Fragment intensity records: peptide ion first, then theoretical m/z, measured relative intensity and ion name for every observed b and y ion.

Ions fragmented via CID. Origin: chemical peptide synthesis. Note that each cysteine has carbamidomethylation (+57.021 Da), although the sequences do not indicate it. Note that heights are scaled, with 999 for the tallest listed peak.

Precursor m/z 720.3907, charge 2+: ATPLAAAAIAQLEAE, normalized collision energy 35
219.098 [33] = y2+
348.140 [25] = y3+
383.229 [38] = b4+
454.266 [66] = b5+
461.224 [69] = y4+
525.303 [155] = b6+
589.283 [221] = y5+
596.340 [205] = b7+
660.320 [999] = y6+
667.377 [276] = b8+
773.404 [307] = y7+
780.461 [929] = b9+
844.441 [259] = y8+
851.499 [179] = b10+
915.478 [198] = y9+
979.557 [117] = b11+
986.515 [111] = y10+
1057.552 [95] = y11+
1092.641 [94] = b12+
1170.636 [3] = y12+
1221.684 [195] = b13+
1267.689 [1] = y13+
1292.721 [98] = b14+

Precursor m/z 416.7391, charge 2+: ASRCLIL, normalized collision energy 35
132.102 [162] = y1+
159.076 [5] = b2+
238.108 [1] = b4++
245.186 [105] = y2+
294.650 [31] = b5++
315.178 [28] = b3+
337.705 [999] = y5++
351.192 [979] = b6++
358.270 [7] = y3+
381.221 [5] = y6++
475.208 [13] = b4+
518.301 [10] = y4+
588.292 [227] = b5+
674.402 [18] = y5+
701.376 [886] = b6+
761.434 [2] = y6+

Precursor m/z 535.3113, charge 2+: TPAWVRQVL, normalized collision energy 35
199.108 [60] = b2+
231.170 [20] = y2+
258.169 [30] = y4++
270.145 [106] = b3+
359.229 [14] = y3+
420.230 [254] = b7++
436.261 [49] = y7++
456.224 [634] = b4+
469.764 [999] = b8++
484.787 [334] = y8++
515.330 [157] = y4+
555.293 [55] = b5+
614.398 [380] = y5+
711.394 [34] = b6+
800.478 [227] = y6+
839.452 [105] = b7+
871.515 [160] = y7+
938.521 [93] = b8+
968.568 [10] = y8+

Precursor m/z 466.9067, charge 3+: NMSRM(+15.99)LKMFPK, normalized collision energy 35
147.113 [49] = y1+
196.121 [8] = y3++
244.166 [177] = y2+
245.116 [42] = b4++
246.091 [105] = b2+
318.633 [16] = b5++
325.688 [23] = y5++
333.123 [13] = b3+
382.230 [112] = y6++
391.234 [73] = y3+
439.223 [152] = b7++
455.748 [594] = y7++
489.224 [30] = b4+
504.743 [162] = b8++
522.274 [228] = y4+
533.799 [41] = y8++
577.315 [999] = y9++
578.277 [529] = b9++
626.804 [242] = b10++
636.259 [222] = b5+
642.835 [199] = y10++
650.369 [92] = y5+
749.343 [142] = b6+
763.453 [30] = y6+
877.438 [18] = b7+
910.489 [54] = y7+
1008.479 [18] = b8+
1066.590 [1] = y8+
1155.547 [2] = b9+

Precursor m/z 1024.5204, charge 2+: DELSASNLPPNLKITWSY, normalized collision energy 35
358.161 [10] = b3+
445.193 [8] = b4+
455.193 [56] = y3+
516.230 [8] = b5+
556.240 [28] = y4+
561.303 [1] = y9++
603.262 [7] = b6+
609.830 [4] = y10++
666.372 [8] = y11++
669.324 [18] = y5+
690.362 [3] = b13++
717.305 [20] = b7+
723.393 [6] = y12++
746.904 [29] = b14++
797.419 [118] = y6+
797.428 [118] = b15++
802.428 [29] = y14++
830.389 [389] = b8+
845.944 [49] = y15++
890.467 [182] = b16++
902.486 [55] = y16++
910.503 [40] = y7+
927.442 [16] = b9+
933.983 [246] = b17++
967.007 [7] = y17++
1024.495 [1] = b10+
1024.546 [1] = y8+
1121.599 [47] = y9+
1138.537 [10] = b11+
1218.652 [999] = y10+
1251.622 [59] = b12+
1331.736 [56] = y11+
1379.717 [32] = b13+
1445.779 [22] = y12+
1492.801 [138] = b14+
1532.811 [37] = y13+
1593.848 [122] = b15+
1603.848 [11] = y14+
1690.880 [7] = y15+
1779.928 [9] = b16+
1803.964 [1] = y16+
1866.960 [1] = b17+

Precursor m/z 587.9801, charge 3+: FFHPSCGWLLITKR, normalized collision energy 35
175.119 [27] = y1+
259.176 [12] = y4++
265.132 [2] = b4++
295.144 [34] = b2+
303.214 [11] = y2+
308.648 [4] = b5++
315.719 [56] = y5++
372.261 [39] = y6++
404.262 [129] = y3+
417.174 [59] = b7++
432.203 [259] = b3+
465.300 [24] = y7++
493.811 [27] = y8++
510.213 [95] = b8++
517.346 [194] = y4+
529.256 [34] = b4+
566.755 [160] = b9++
573.826 [92] = y9++
616.288 [20] = b5+
617.342 [43] = y10++
623.297 [36] = b10++
630.430 [149] = y5+
665.869 [999] = y11++
679.839 [15] = b11++
730.363 [15] = b12++
734.398 [225] = y12++
743.514 [64] = y6+
776.318 [24] = b6+
794.411 [6] = b13++
807.932 [12] = y13++
833.340 [59] = b7+
929.593 [7] = y7+
986.615 [3] = y8+
1019.419 [34] = b8+
1132.503 [45] = b9+
1233.677 [6] = y10+
1245.587 [11] = b10+
1358.671 [2] = b11+
1459.719 [1] = b12+

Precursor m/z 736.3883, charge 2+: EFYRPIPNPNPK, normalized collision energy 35
244.166 [292] = y2+
277.118 [10] = b2+
333.682 [4] = y6++
358.208 [29] = y3+
390.224 [4] = y7++
440.182 [14] = b3+
452.240 [7] = b7++
455.261 [253] = y4+
509.261 [22] = b8++
557.788 [18] = b9++
569.304 [29] = y5+
596.283 [205] = b4+
598.333 [63] = y10++
614.809 [42] = b10++
663.336 [43] = b11++
666.357 [417] = y6+
671.867 [355] = y11++
693.336 [24] = b5+
779.441 [54] = y7+
806.420 [571] = b6+
876.494 [290] = y8+
903.472 [45] = b7+
1017.515 [653] = b8+
1032.595 [23] = y9+
1114.568 [43] = b9+
1195.658 [15] = y10+
1228.611 [999] = b10+
1325.664 [9] = b11+
1342.727 [5] = y11+

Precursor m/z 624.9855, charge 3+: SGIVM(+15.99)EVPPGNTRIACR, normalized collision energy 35
175.119 [1] = y1+
258.145 [41] = b3+
260.139 [2] = y4++
335.150 [1] = y2+
338.190 [3] = y5++
357.213 [31] = b4+
388.713 [6] = y6++
406.187 [5] = y3+
445.735 [6] = y7++
474.246 [7] = y8++
504.249 [30] = b5+
519.271 [19] = y4+
522.772 [32] = y9++
571.298 [999] = y10++
620.833 [4] = y11++
633.291 [25] = b6+
675.372 [1] = y5+
677.843 [22] = b13++
685.354 [279] = y12++
732.360 [177] = b7+
734.385 [12] = b14++
758.872 [575] = y13++
769.903 [7] = b15++
776.420 [15] = y6+
808.406 [137] = y14++
829.412 [23] = b8+
849.919 [4] = b16++
864.948 [8] = y15++
890.463 [1] = y7+
926.465 [1] = b9+
983.487 [1] = b10+
1044.537 [6] = y9+
1097.530 [1] = b11+
1240.658 [1] = y11+

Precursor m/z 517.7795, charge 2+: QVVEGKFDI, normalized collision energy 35
228.134 [173] = b2+
247.129 [69] = y2+
290.160 [5] = y5++
327.203 [74] = b3+
354.682 [10] = y6++
394.197 [107] = y3+
404.216 [676] = y7++
452.232 [161] = b8++
456.245 [68] = b4+
522.292 [20] = y4+
579.314 [999] = y5+
641.362 [49] = b6+
708.356 [685] = y6+
788.430 [19] = b7+
807.425 [624] = y7+
903.457 [55] = b8+
906.493 [14] = y8+

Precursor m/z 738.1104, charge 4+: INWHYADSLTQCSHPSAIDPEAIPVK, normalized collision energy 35
228.134 [21] = b2+
246.181 [12] = y2+
264.181 [12] = y5++
276.140 [32] = b4++
343.234 [88] = y3+
377.229 [442] = y7++
414.214 [28] = b3+
450.704 [37] = b7++
456.318 [70] = y4+
458.586 [42] = y13+++
487.596 [37] = y14+++
491.284 [62] = y9++
494.220 [145] = b8++
527.355 [173] = y5+
550.762 [361] = b9++
551.273 [361] = b4+
570.319 [74] = y11++
571.919 [29] = b14+++
583.626 [115] = y16+++
601.285 [176] = b10++
604.270 [75] = b15+++
617.309 [309] = y17+++
618.845 [206] = y12++
633.281 [109] = b16+++
655.003 [264] = y18+++
656.398 [339] = y6+
656.960 [295] = b17+++
665.315 [365] = b11++
687.375 [234] = y13++
714.336 [165] = b5+
722.356 [500] = y20+++
730.891 [262] = y14++
745.330 [35] = b12++
753.451 [516] = y7+
765.348 [75] = b20+++
785.373 [41] = b6+
788.846 [121] = b13++
800.390 [33] = y22+++
808.362 [68] = b21+++
810.906 [341] = y15++
832.041 [162] = b22+++
857.376 [248] = b14++
868.477 [278] = y8+
869.736 [187] = b23+++
874.935 [354] = y16++
900.400 [153] = b7+
925.459 [350] = y17++
949.418 [76] = b16++
981.562 [106] = y9+
982.001 [106] = y18++
984.937 [255] = b17++
987.432 [139] = b8+
1025.517 [103] = y19++
1041.479 [281] = b18++
1052.599 [102] = y10+
1098.992 [999] = b19++
1100.516 [314] = b9+
1118.549 [45] = y21++
1139.631 [42] = y11+
1147.518 [15] = b20++
1201.564 [46] = b10+
1212.040 [17] = b21++
1236.683 [9] = y12+
1247.558 [47] = b22++
1268.610 [18] = y23++
1304.100 [12] = b23++
1329.622 [81] = b11+
1373.742 [22] = y13+
1489.653 [11] = b12+
1576.685 [9] = b13+

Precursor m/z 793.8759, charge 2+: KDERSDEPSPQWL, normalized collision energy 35
244.129 [21] = b2+
318.181 [46] = y2+
366.170 [1] = b6++
373.172 [9] = b3+
430.691 [1] = b7++
446.240 [7] = y3+
522.733 [20] = b9++
529.273 [30] = b4+
543.293 [276] = y4+
571.260 [14] = b10++
607.794 [2] = y10++
616.305 [20] = b5+
630.325 [32] = y5+
635.289 [356] = b11++
727.377 [329] = y6+
728.329 [999] = b12++
731.332 [464] = b6+
856.420 [140] = y7+
860.374 [521] = b7+
957.427 [34] = b8+
971.447 [5] = y8+
1044.459 [249] = b9+
1058.479 [12] = y9+
1141.512 [24] = b10+
1214.580 [38] = y10+
1269.571 [158] = b11+
1343.623 [153] = y11+
1455.650 [1] = b12+
1458.650 [78] = y12+

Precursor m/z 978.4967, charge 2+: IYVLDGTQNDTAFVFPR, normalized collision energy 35
272.172 [8] = y2+
277.155 [17] = b2+
376.223 [95] = b3+
419.240 [999] = y3+
489.307 [32] = b4+
518.309 [218] = y4+
597.799 [3] = y10++
604.334 [124] = b5+
648.323 [3] = y11++
661.356 [26] = b6+
665.377 [488] = y5+
676.833 [3] = y12++
734.347 [32] = y13++
736.414 [160] = y6+
762.403 [38] = b7+
790.889 [242] = y14++
837.462 [118] = y7+
840.423 [179] = y15++
890.462 [84] = b8+
921.955 [30] = y16++
952.489 [114] = y8+
1004.505 [38] = b9+
1066.532 [257] = y9+
1119.532 [87] = b10+
1194.590 [182] = y10+
1220.579 [74] = b11+
1291.616 [213] = b12+
1295.638 [113] = y11+
1352.659 [386] = y12+
1438.685 [116] = b13+
1467.686 [251] = y13+
1537.753 [694] = b14+
1580.770 [82] = y14+
1679.839 [9] = y15+
1684.822 [250] = b15+
1781.875 [19] = b16+